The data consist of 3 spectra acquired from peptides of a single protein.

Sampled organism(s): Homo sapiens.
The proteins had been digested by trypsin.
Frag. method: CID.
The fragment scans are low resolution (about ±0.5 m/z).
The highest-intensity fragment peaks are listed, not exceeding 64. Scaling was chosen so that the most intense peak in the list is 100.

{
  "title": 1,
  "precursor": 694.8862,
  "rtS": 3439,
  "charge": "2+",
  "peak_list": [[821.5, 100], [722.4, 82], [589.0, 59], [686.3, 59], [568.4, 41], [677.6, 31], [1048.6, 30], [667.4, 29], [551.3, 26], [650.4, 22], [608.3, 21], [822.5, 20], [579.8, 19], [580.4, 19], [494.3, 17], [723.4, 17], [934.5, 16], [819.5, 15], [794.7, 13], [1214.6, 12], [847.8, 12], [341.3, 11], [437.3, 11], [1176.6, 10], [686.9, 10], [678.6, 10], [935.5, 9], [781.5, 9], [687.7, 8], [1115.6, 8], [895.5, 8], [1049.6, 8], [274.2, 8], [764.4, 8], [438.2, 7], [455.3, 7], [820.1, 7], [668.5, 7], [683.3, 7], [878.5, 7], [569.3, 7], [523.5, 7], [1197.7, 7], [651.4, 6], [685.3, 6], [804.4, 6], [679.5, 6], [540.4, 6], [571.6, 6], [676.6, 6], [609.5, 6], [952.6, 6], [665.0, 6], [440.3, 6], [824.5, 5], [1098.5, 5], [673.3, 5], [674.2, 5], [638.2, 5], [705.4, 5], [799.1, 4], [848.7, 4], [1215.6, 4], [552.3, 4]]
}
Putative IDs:
1) LVQNLVNNGYVR	firm
Marked peaks:
821.5 → y(7)+
722.4 → y(6)+
589.0 → y(10)++
686.3 → prec-H2O++
568.4 → b(5)+
1048.6 → y(9)+
667.4 → b(6)+
551.3 → b(5)-NH3+
650.4 → b(6)-NH3+
608.3 → y(5)+
822.5 → y(7)+ isotope
494.3 → y(4)+
723.4 → y(6)+ isotope
934.5 → y(8)+
1214.6 → b(11)+
341.3 → b(3)+
437.3 → y(3)+ or b(4)-H2O+
1176.6 → y(10)+
781.5 → b(7)+
1115.6 → b(10)+
895.5 → b(8)+
1049.6 → y(9)+ isotope
274.2 → y(2)+
764.4 → b(7)-NH3+
455.3 → b(4)+
668.5 → b(6)+ isotope
878.5 → b(8)-NH3+
569.3 → b(5)+ isotope
1197.7 → b(11)-NH3+
651.4 → b(6)-NH3+ isotope
804.4 → y(7)-NH3+
540.4 → a(5)+
609.5 → y(5)+ isotope
952.6 → b(9)+
1098.5 → b(10)-NH3+
705.4 → y(6)-NH3+
1215.6 → b(11)+ isotope
552.3 → b(5)-NH3+ isotope

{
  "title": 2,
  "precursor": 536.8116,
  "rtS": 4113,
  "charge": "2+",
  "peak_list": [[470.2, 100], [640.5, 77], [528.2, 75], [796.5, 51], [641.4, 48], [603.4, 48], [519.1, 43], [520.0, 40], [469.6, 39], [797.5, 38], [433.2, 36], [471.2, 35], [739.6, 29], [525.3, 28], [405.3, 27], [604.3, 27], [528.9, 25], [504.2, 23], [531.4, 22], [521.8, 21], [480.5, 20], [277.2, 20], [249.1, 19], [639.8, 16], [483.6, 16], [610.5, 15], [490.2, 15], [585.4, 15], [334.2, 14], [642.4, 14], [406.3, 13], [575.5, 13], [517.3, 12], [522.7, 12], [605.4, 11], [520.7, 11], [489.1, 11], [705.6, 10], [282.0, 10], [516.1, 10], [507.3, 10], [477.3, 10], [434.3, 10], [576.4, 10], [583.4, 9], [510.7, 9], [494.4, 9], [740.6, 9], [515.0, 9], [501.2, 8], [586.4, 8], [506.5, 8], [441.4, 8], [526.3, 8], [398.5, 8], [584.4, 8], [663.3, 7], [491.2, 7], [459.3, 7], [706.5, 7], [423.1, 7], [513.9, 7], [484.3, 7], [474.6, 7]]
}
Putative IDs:
1) LYGVGLPTPR	firm
Marked peaks:
470.2 → y(4)+
640.5 → y(6)+
528.2 → prec-H2O++
796.5 → y(8)+
603.4 → b(6)+
433.2 → b(4)+
471.2 → y(4)+ isotope
739.6 → y(7)+
405.3 → a(4)+
277.2 → b(2)+
249.1 → a(2)+
490.2 → b(5)+
585.4 → b(6)-H2O+
334.2 → b(3)+
434.3 → b(4)+ isotope
583.4 → y(5)+
740.6 → y(7)+ isotope

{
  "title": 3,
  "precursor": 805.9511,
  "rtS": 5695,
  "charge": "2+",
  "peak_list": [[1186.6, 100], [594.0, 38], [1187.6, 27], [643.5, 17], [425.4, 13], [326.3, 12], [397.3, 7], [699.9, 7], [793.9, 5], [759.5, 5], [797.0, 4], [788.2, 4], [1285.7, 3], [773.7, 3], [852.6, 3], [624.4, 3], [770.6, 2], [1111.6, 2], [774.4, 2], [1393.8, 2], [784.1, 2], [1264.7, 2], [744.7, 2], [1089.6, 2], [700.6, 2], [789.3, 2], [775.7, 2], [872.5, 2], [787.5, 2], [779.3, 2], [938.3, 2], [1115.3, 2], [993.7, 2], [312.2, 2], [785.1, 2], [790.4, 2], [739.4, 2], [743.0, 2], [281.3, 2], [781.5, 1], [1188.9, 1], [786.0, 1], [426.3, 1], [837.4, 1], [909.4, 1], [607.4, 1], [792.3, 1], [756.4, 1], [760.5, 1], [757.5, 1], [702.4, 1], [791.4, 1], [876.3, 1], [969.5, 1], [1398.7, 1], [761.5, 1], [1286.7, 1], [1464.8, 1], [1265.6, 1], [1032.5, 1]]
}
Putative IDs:
1) VILVPGC(+57.02)LGNQLEAK	firm
Marked peaks:
1186.6 → y(11)+
594.0 → y(11)++
1187.6 → y(11)+ isotope
643.5 → y(12)++
425.4 → b(4)+
326.3 → b(3)+
397.3 → a(4)+
699.9 → y(13)++
759.5 → y(7)+
797.0 → prec-H2O++
1285.7 → y(12)+
852.6 → b(8)+
1393.8 → b(13)+
1264.7 → b(12)+
426.3 → b(4)+ isotope
760.5 → y(7)+ isotope
1286.7 → y(12)+ isotope
1265.6 → b(12)+ isotope

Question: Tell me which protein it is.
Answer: Phosphatidylcholine-sterol acyltransferase (LCAT, P04180).

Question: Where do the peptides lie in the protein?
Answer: VILVPGCLGNQLEAK (49-63), LVQNLVNNGYVR (148-159), LYGVGLPTPR (338-347).

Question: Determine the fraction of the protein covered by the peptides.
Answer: Together they cover 37 out of 440 residues (8%).